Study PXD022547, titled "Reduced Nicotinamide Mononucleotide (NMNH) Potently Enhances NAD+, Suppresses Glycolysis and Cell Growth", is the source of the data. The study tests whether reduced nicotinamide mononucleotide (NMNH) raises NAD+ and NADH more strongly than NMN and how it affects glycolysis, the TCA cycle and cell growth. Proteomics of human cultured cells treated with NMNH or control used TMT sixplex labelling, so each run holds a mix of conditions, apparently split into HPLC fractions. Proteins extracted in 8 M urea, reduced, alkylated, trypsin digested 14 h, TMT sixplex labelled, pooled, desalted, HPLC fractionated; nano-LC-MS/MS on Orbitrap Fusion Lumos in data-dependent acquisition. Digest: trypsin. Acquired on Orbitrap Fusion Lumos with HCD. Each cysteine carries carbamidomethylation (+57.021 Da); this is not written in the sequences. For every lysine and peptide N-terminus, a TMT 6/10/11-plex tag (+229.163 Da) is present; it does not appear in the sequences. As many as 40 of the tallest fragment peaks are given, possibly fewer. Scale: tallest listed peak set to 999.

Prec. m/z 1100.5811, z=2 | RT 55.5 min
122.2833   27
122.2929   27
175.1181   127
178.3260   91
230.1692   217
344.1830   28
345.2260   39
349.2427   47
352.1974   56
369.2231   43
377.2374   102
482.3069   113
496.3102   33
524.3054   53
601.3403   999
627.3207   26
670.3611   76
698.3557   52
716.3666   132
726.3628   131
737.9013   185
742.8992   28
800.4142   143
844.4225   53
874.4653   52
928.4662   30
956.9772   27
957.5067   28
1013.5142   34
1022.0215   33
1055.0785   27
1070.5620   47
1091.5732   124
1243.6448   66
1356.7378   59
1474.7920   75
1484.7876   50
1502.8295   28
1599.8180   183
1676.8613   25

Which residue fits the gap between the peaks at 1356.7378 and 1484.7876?
The separation is 128.0498, consistent with glutamine (Q) at residue mass 128.0586.

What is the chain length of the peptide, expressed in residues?
Number of residues: 15.

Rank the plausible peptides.
FFSDCKIQN[+0.9840]GAQGIR
P(correct): 99%

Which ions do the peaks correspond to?
175.1181 -> y1; 345.2260 -> y3; 601.3403 -> y6; 716.3666 -> y7; 844.4225 -> y8; 957.5067 -> y9; 1474.7920 -> y11; 737.9013 -> y11^2; 1676.8613 -> y13; 377.2374 -> b1; 524.3054 -> b2; 726.3628 -> b4; 1243.6448 -> b6; 1356.7378 -> b7; 1484.7876 -> b8; 742.8992 -> b8^2; 1599.8180 -> b9; 800.4142 -> b9^2; 928.4662 -> b12^2; 956.9772 -> b13^2; 1013.5142 -> b14^2; 670.3611 -> b7-NH3^2; 349.2427 -> a1; 496.3102 -> a2; 1091.5732 -> precursor-H2O^2; 230.1692 -> tag ion

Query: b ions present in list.
b1, b2, b4, b6, b7, b8, b9, b12, b13 and b14.